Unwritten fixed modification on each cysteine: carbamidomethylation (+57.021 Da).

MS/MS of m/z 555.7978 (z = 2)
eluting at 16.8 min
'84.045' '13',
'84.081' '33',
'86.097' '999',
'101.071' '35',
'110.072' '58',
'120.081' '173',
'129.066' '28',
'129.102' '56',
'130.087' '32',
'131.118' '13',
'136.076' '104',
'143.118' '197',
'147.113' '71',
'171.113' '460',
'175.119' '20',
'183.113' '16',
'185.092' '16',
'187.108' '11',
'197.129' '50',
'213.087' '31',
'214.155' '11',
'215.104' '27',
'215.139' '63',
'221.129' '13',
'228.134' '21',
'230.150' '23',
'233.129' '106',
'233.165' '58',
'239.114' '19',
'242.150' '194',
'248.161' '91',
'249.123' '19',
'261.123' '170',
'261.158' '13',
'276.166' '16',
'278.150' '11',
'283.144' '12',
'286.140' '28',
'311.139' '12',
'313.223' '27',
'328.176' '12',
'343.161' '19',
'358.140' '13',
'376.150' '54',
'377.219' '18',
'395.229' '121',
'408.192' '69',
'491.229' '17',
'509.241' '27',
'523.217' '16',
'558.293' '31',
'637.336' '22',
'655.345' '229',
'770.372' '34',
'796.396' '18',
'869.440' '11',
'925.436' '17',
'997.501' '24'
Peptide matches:
1) LGAVDPYFTK (99%)
Modifications: none | Formula: C53H79N11O15 | Monoisotopic mass: 1109.5757 Da | Intensity explained: 89% | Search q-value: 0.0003
Ions assigned: 84.081 immonium K-NH3, 86.097 immonium L/I, 101.071 internal GA-CO, 120.081 immonium F, 129.066 internal GA, 129.102 y1-H2O+, 130.087 y1-NH3+, 136.076 immonium Y, 143.118 a2+, 147.113 y1+, 171.113 b2+, 185.092 internal DP-CO, 187.108 internal VD-CO, 213.087 internal DP, 214.155 a3+, 215.104 internal VD, 221.129 internal FT-CO, 228.134 internal GAV, 230.150 y2-H2O+, 233.129 internal PY-CO, 242.150 b3+, 248.161 y2+, 249.123 internal FT, 261.123 internal PY, 283.144 internal YF-CO, 286.140 internal AVD, 311.139 internal YF, 328.176 y5++, 343.161 internal GAVD, 376.150 internal DPY, 377.219 y3-H2O+, 395.229 y3+, 408.192 internal PYF, 509.241 internal PYFT, 523.217 internal DPYF, 558.293 y4+, 637.336 y5-H2O+, 655.345 y5+, 770.372 y6+, 869.440 y7+, 997.501 y9+

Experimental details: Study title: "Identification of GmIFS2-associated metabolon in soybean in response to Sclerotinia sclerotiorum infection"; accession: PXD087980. Organism(s): Glycine max. Enzyme used for proteolysis: trypsin. Which instrument? Q Exactive.